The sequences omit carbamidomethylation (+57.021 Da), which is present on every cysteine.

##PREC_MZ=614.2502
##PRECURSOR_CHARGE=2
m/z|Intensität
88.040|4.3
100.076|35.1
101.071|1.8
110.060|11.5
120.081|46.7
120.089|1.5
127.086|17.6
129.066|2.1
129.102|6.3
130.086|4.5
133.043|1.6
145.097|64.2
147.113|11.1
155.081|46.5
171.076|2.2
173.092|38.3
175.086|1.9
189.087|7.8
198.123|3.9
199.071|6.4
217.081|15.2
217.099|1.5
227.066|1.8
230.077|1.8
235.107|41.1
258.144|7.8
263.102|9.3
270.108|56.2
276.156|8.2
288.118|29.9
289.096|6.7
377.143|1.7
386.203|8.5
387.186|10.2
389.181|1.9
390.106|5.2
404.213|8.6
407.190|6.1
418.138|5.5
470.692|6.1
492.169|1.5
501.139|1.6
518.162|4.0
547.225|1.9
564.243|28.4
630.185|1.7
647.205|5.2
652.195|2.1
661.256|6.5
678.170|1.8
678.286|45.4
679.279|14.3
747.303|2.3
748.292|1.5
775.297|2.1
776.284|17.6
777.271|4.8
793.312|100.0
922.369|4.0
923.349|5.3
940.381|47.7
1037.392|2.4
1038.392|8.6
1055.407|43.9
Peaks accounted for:
y1 +K: 147.113
y2 +E: 276.156
y3 +Q: 404.213
y4 +C: 564.243
y5 +N: 678.286
y6 +N[Deamidated]: 793.312
y7 +F: 940.381
y7^2+: 470.692
y8 +D: 1055.407
b2 +AT: 173.092
b3 +D: 288.118
y1-18: 129.102
y1-17: 130.086
y2-18: 258.144
y3-18: 386.203
y3-17: 387.186
y5-17: 661.256
y6-18: 775.297
y6-17: 776.284
y7-18: 922.369
y7-17: 923.349
y8-18: 1037.392
b2-18: 155.081
b3-18: 270.108
a2: 145.097
internal-TD-28: 189.087
internal-TD-18: 199.071
internal-TD: 217.081
internal-N[Deamidated]N: 230.077
internal-DF-28: 235.107
internal-DF: 263.102
internal-CQ: 289.096
internal-FN[Deamidated]N: 377.143
internal-N[Deamidated]NC: 390.106
internal-CQE: 418.138
internal-DFN[Deamidated]N: 492.169
internal-N[Deamidated]NCQ: 518.162
imm. D: 88.040
imm. Q: 101.071
imm. F: 120.081
imm. C(cam): 133.043
y5 iso1: 679.279
Proposed sequence: ATDFN[Deamidated]NCQEK [about even]; or ATDFNN[Deamidated]CQEK [about even]
The site of the modification is ambiguous.

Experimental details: Material from Xenopus tropicalis was analysed. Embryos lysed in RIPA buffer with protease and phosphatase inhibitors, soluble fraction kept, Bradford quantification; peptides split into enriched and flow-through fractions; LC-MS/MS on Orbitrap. Sample details: material: whole embryo lysate, soluble fraction; genotype: mink1 crispant; treatment: Cas9 with mink1 sgRNA injection; time: stage 12. Acquisition was done on LTQ Orbitrap Elite.